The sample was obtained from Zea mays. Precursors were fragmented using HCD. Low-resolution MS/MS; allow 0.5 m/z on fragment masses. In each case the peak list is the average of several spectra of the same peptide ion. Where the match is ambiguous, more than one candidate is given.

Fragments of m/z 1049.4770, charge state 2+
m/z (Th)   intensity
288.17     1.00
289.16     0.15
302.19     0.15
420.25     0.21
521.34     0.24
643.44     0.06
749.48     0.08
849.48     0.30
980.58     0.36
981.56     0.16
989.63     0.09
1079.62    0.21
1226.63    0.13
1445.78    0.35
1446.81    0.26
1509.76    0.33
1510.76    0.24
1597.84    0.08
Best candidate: TWVDSPGEM[+15.9949]VMTNLTTGDK - 90%
PTMs: oxidation on M9
Molecular formula: C88H140N22O33S2
Intensity explained: 76%
Residues the ladder does not order: T1-W2, V3-S5, P6-E8, T12-L14, T16-K19
Interpreted peaks: b2 at 288.17, y9 at 980.58, y14 at 1509.76, y8 at 849.48, y5 at 521.34, y14 isotope at 1510.76, y4 at 420.25, y10 at 1079.62, y9 isotope at 981.56, y3-NH3 at 302.19, y11 at 1226.63